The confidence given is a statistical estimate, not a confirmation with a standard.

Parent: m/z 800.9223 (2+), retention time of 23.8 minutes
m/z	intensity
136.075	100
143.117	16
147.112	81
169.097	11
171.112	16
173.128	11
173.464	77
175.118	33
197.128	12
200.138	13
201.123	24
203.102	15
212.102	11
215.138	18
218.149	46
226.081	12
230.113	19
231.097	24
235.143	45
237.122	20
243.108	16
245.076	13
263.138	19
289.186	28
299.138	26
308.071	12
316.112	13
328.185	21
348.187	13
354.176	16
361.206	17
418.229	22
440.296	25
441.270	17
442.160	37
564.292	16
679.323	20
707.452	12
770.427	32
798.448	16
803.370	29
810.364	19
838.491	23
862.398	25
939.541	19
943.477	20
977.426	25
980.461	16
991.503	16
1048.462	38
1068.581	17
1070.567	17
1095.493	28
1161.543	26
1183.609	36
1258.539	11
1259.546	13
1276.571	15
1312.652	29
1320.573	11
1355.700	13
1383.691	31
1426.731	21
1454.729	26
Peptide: AVIRPAVMTEDEAAK
Estimated confidence: 99%
Competing matches: none found
Mods: none
Molecular formula: C68H117N19O23S
Theoretical neutral mass: 1599.8290 Da
Matched intensity: 35%
Neutral mass: 1599.830 Da
Fragment annotation: 147.112: y1 | 218.149: y2 | 1183.609: b11 | 1383.691: b13 | 1312.652: b12 | 289.186: y3 | 1161.543: y11 | 1454.729: b14 | 440.296: b4 | 201.123: y2-NH3 | 838.491: b8 | 418.229: y4 | 1426.731: a14 | 939.541: b9 | 1068.581: b10 | 143.117: a2 | 171.112: b2 | 316.112: internal DEA | 200.138: y2-H2O | 1355.700: a13 | 707.452: b7

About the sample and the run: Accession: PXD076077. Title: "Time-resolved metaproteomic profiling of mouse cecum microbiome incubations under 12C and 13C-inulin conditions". Cleaved with trypsin. Fragmentation by HCD; spectra measured on Orbitrap Fusion.